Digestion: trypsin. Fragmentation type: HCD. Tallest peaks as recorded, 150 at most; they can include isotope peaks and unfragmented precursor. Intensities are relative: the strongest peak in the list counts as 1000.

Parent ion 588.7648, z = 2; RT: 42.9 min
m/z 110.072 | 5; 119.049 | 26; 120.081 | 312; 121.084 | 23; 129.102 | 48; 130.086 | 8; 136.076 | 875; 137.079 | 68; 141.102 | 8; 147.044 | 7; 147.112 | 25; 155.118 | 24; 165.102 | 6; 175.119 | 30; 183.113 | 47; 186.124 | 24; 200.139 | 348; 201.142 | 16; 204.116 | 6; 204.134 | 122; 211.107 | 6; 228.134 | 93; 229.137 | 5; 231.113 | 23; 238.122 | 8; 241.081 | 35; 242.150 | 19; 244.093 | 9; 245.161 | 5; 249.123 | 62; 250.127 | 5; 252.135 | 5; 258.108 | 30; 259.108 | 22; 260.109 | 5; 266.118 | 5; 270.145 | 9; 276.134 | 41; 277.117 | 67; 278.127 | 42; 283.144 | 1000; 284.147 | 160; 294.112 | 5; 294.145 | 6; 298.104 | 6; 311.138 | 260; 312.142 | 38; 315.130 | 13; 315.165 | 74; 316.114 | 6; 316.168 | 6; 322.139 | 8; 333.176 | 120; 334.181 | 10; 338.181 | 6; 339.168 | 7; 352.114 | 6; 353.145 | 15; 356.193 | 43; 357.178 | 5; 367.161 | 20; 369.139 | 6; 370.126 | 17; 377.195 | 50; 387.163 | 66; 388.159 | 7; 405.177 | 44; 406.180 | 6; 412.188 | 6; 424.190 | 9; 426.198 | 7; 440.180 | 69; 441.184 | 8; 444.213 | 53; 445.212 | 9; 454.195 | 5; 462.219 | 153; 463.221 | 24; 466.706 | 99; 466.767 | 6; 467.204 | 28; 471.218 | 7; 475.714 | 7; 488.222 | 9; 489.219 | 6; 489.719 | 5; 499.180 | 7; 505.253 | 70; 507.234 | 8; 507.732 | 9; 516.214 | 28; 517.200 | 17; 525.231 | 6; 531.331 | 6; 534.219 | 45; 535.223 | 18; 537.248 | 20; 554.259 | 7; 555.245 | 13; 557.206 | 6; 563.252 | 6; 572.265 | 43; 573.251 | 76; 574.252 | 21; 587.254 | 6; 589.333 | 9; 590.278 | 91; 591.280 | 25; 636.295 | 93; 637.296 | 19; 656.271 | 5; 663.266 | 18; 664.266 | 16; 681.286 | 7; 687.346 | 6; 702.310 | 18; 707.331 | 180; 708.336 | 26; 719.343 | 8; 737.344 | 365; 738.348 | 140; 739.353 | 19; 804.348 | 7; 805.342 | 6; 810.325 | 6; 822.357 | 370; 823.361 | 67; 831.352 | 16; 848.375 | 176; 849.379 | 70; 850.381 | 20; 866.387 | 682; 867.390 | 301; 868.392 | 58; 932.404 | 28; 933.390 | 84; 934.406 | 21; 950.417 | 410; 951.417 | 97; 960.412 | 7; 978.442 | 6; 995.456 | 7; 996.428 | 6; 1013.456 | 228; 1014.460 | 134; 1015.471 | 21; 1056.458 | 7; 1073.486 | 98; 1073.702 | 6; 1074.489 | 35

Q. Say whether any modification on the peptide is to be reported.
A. Yes, as follows: deamidation on Q3.

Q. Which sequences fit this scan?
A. YFQ(+0.98)FQEEGK
Conf.: 0.99

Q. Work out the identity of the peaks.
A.
283.14: a2
136.08: immonium Y
866.39: y7
737.34: y6
120.08: immonium F
867.39: y7 13C
311.14: b2
1013.46: y8
848.38: y7-H2O
284.15: a2 13C
462.22: y4
738.35: y6 13C
1014.46: y8 13C
204.13: y2
333.18: y3
573.25: y5-NH3
315.17: y3-H2O
849.38: y7-H2O 13C
440.18: b3
137.08: immonium Y 13C
277.12: FQ(+0.98) internal
249.12: FQ(+0.98)-CO internal
868.39: y7 13C2
444.21: y4-H2O
129.10: y1-H2O
534.22: Q(+0.98)FQE internal
405.18: Q(+0.98)FQ internal
572.27: y5-H2O
276.13: FQ internal
312.14: b2 13C
258.11: QE internal
147.11: y1
186.12: y2-H2O
463.22: y4 13C
121.08: immonium F 13C
574.25: y5-NH3 13C
1015.47: y8 13C2
850.38: y7-H2O 13C2
739.35: y6 13C2
535.22: Q(+0.98)FQE internal 13C
334.18: y3 13C
445.21: y4-H2O 13C
507.73: y8++ 13C
507.23: y8++
441.18: b3 13C
130.09: y1-NH3
412.19: a3
298.10: EEG-H2O internal
316.11: EEG internal
406.18: Q(+0.98)FQ internal 13C
996.43: y8-NH3
316.17: y3-H2O 13C
250.13: FQ(+0.98)-CO internal 13C

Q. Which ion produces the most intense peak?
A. The m/z 283.144 peak is a2, meaning the first 2 residues (YF), charge 1+, minus CO.

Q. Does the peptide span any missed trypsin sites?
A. Zero missed sites.

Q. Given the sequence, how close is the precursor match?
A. Calculated m/z: 588.7640; error: +1.3 ppm.

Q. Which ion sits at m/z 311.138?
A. The annotation at m/z 311.138 is b2, which stands for the first 2 residues (YF), charge 1+.